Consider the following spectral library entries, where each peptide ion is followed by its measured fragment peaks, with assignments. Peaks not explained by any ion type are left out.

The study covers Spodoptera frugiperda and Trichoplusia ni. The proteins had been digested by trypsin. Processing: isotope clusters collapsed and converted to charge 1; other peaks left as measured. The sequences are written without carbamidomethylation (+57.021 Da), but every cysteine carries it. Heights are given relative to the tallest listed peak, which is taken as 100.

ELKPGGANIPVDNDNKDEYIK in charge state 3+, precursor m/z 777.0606
129.10	100	y1-H2O
130.09	9	y1-NH3
136.08	7	imm(Y)
147.11	16	y1
212.10	5	internal-PGG
215.14	15	a2
242.19	3	y2-H2O
260.20	5	y2
283.14	5	internal-PGGA
312.15	5	internal-PVD
397.18	19	internal-PGGAN
423.26	4	y3
510.27	19	internal-PGGANI
552.30	4	y4
635.35	3	b7-H2O
667.33	4	y5
749.39	7	b8-H2O
767.41	6	b8
862.48	4	b9-H2O
909.47	5	y7
1138.54	5	y9
1253.56	7	y10
1352.63	4	y11
1431.67	4	y12-H2O
1449.68	44	y12
1958.95	7	y18
Confidence: almost certain, 99%

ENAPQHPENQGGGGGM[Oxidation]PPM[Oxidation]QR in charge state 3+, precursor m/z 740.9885
110.07	20	imm(H)
172.07	3	internal-GGG
175.12	6	y1
216.10	3	a2
226.08	29	b2-H2O
226.12	11	internal-PQ
235.12	6	internal-HP
244.09	20	b2
297.12	8	b3-H2O
303.18	3	y2
315.13	5	b3
341.15	5	internal-PEN
363.18	11	internal-PQH
434.21	3	internal-APQH
469.20	4	internal-PENQ
483.27	9	y4-CH4SO
547.27	16	y4
580.32	56	y5-CH4SO
627.29	3	y5-NH3
644.32	100	y5
659.29	10	b6-H2O
677.30	5	b6
703.32	8	internal-PQHPEN
727.36	8	y6-CH4SO
784.38	3	y7-CH4SO
791.36	5	y6
841.40	6	y8-CH4SO
885.38	5	b8-H2O
898.42	5	y9-CH4SO
905.40	3	y8
955.44	9	y10-CH4SO
962.41	3	y9
999.42	7	b9-H2O
1012.46	12	y11-CH4SO
1019.44	5	y10
1076.46	5	y11
1127.48	4	b10-H2O
1184.50	4	b11-H2O
1480.66	9	y15-CH4SO
1544.65	3	y15
1663.72	4	y16-H2O
1842.83	6	y18-CH4SO
Confidence: almost certain, 99%

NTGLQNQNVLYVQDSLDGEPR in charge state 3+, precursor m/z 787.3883
136.08	92	imm(Y)
171.11	16	internal-GL
175.12	20	y1
185.16	51	internal-VL-CO
201.12	18	internal-SL
203.07	9	internal-DS
213.16	36	internal-VL
216.10	23	b2
228.13	14	internal-VQ
229.12	26	internal-LD
243.11	8	internal-QN
244.09	12	internal-QD
255.15	21	y2-NH3
272.17	100	y2
284.12	9	internal-GEP
458.24	67	y4
573.26	31	y5
686.35	15	y6
773.38	45	y7
853.38	10	b8-NH3
870.40	29	b8
888.40	50	y8
952.45	20	b9-NH3
969.48	37	b9
998.46	11	y9-H2O
999.44	22	y9-NH3
1016.46	47	y9
1065.54	16	b10-NH3
1082.56	11	b10
1115.53	32	y10
1278.60	29	y11
1391.69	8	y12
Confidence: almost certain, 99%

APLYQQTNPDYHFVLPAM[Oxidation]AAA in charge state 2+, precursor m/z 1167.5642
110.07	42	imm(H)
120.08	14	imm(F)
136.08	31	imm(Y)
141.10	41	a2
169.10	87	b2
183.15	27	internal-PL-CO
191.08	10	internal-AM[Oxidation]-CO
211.14	34	internal-PL
219.08	40	internal-AM[Oxidation]
264.17	17	b3-H2O
282.18	52	b3
290.12	27	internal-AM[Oxidation]A
292.13	20	internal-YQ
301.13	8	internal-YH
316.13	100	internal-PAM[Oxidation]
374.21	25	internal-PLY
379.16	13	y4
387.17	69	internal-PAM[Oxidation]A
417.25	30	a4
429.22	9	internal-LPAM[Oxidation]
445.25	24	b4
458.21	57	internal-PAM[Oxidation]AA
483.26	44	y6-CH4SO
502.27	16	internal-PLYQ
513.21	9	internal-PDYH
547.26	94	y6
573.30	21	b5
596.34	12	y7-CH4SO
660.34	24	y7
701.36	17	b6
759.34	28	internal-PDYHFV
802.40	9	b7
837.90	11	b14++
899.43	8	b8-NH3
916.45	22	b8
1087.53	14	b19++
1128.54	14	b10
1291.59	14	b11
1428.66	58	b12
1575.72	43	b13
1674.80	33	b14
1787.86	25	b15
Confidence: almost certain, 98%